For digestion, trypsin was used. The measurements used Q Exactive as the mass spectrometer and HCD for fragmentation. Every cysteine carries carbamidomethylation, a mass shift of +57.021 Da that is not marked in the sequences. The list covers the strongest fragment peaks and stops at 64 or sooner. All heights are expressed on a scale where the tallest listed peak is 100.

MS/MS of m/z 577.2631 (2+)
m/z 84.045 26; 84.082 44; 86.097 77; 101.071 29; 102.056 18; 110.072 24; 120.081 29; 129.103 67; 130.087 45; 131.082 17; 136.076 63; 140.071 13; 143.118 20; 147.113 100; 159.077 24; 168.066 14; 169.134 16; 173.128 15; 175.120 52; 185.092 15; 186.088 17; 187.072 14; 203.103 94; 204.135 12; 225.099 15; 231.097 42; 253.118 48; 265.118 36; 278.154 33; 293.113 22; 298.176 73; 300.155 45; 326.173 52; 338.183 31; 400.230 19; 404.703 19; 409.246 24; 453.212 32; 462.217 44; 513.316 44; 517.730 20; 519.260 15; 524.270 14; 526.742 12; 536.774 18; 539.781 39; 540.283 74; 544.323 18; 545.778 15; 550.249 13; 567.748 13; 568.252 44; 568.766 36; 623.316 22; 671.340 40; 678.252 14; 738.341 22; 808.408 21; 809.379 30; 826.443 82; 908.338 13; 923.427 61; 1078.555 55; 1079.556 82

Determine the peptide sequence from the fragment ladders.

From precursor m/z 577.2631 and charge 2+, the neutral mass comes to 1152.512 Da.

Start at 19.018 (water plus a proton) and follow the y series from the C-terminus:
y1 147.113: +128.095 = K
y3 409.246: +262.133 = a gap that could be V + Y
y4 524.270: +115.024 = D
y5 671.340: +147.070 = F
y6 808.408: +137.068 = H
y7 923.427: +115.019 = maybe D
From the last y ion to the whole peptide (MH+): 230.09 = a gap that could be E + T, or M + V

The b-ion series, read from the N-terminus, with a start of 1.007 (one proton):
b2 231.097: +230.090 = a gap that could be E + T, or M + V
b(n) 908.338: +677.241 = unidentified residues
MH+ minus water minus the last b ion: 227.17 = a gap that could be K + V

The complement of y 409.246 lies 163.06 from b 908.338: Y
The complement of y 147.113 lies 99.08 from b 908.338: V

The steps fix <230.090><115.019>HFDYVK, where a mass stands for residues that they leave open.

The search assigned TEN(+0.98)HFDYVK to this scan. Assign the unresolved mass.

TE accounts for the 230.090 gap (calc. 230.090).
N(+0.98) accounts for the 115.019 gap (calc. 115.027).
Peptide mass: 1152.509 Da (calculated).

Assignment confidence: very strong
Interpreted peaks: 84.045 E-H2O immonium | 84.082 K-NH3 immonium | 102.056 E immonium | 110.072 H immonium | 120.081 F immonium | 129.103 y1-H2O | 130.087 y1-NH3 | 136.076 Y immonium | 147.113 y1 | 203.103 a2 | 231.097 b2 | 404.703 y6++ | 409.246 y3 | 453.212 y7-H2O++ | 462.217 y7++ | 517.730 y8-H2O++ | 524.270 y4 | 526.742 y8++ | 568.252 precursor-H2O++ | 671.340 y5 | 808.408 y6 | 908.338 b7 | 923.427 y7